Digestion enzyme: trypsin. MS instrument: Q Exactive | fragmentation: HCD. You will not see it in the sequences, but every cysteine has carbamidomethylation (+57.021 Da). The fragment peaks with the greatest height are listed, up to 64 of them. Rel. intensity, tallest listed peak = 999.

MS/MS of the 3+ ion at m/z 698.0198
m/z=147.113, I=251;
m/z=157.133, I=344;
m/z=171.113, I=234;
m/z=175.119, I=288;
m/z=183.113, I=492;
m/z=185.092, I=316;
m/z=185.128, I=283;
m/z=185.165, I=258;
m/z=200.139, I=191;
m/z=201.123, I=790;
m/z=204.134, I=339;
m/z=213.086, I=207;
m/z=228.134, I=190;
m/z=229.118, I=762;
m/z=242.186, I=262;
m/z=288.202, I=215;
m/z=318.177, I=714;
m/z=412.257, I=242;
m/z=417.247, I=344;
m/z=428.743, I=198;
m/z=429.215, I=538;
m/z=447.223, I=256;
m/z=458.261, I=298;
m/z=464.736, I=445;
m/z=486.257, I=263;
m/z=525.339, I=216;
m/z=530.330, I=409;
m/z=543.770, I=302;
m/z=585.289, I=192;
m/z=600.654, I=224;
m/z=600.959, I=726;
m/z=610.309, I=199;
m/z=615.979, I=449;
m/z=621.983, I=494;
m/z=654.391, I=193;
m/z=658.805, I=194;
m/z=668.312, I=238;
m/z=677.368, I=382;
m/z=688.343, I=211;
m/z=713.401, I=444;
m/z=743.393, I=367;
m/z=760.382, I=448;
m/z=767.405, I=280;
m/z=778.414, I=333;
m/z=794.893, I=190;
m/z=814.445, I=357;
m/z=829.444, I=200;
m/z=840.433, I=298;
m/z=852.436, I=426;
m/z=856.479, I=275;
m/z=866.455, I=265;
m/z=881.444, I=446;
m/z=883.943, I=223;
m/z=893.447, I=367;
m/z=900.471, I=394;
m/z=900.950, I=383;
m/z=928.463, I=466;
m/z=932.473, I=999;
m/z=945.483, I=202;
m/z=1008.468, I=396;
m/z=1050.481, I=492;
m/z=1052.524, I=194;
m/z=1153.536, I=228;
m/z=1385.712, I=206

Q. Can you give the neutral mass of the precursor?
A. That works out to 2091.038 Da: (m/z − 1.00728) × 3.

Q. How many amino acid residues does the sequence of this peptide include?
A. A total of 19 residues.

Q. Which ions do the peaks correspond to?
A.
y1 147.113
y2 204.134
y3 318.177
y4 417.247
y5 530.330
y6 677.368
y7 778.414
y8 893.447
y8^2 447.223
y9 1008.468
y15^2 840.433
y16^2 883.943
y17^2 932.473
y17^3 621.983
b2 229.118
y8-CH4SO 829.444
y17-CH4SO^2 900.471
a2 201.123
internal-PSVK 412.257
internal-PSVKI 525.339

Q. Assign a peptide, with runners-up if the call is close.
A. LDPSVKIETTDDTM[+15.9949]LVNGK
Chance of being right: 99%